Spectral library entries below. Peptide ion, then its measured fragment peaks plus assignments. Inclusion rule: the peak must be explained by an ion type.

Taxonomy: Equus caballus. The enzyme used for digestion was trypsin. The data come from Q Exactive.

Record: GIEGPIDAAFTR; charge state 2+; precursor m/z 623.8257
102.055	117 (imm(E))
120.081	153 (imm(F))
127.087	94 (int GP-CO)
143.118	999 (a2)
155.081	123 (int GP)
158.092	37 (y1-NH3)
169.061	32 (int EG-H2O)
171.113	263 (b2)
175.119	161 (y1)
183.149	220 (int PI-CO)
187.071	38 (int EG)
211.144	48 (int PI)
258.108	39 (int DAA)
259.139	41 (y2-NH3)
268.165	30 (int GPI)
276.167	39 (y2)
326.171	66 (int PID)
383.193	29 (int GPID)
397.209	33 (y7++)
406.209	30 (y3-NH3)
423.235	54 (y3)
445.739	36 (y8++)
494.272	118 (y4)
565.309	418 (y5)
680.335	349 (y6)
793.419	90 (y7)
890.472	201 (y8)
947.494	290 (y9)
1058.526	50 (y10-H2O)
1076.536	126 (y10)
ID confidence: 99%

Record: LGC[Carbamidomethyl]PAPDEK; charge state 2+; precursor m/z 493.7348
129.102	121 (y1-H2O)
130.086	77 (y1-NH3)
133.043	999 (imm(C(cam)))
141.102	83 (int PA-CO)
143.118	84 (a2)
147.113	116 (y1)
169.097	109 (int PA)
171.113	153 (b2)
213.087	147 (int PD)
258.145	216 (y2-H2O)
276.155	292 (y2)
303.149	65 (a3)
329.128	75 (int C[Carbamidomethyl]PA)
331.143	83 (b3)
342.130	206 (int PDE)
381.176	90 (int PAPD)
391.182	75 (y3)
470.226	56 (y4-H2O)
488.236	570 (y4)
559.272	134 (y5)
656.324	313 (y6)
ID confidence: 99%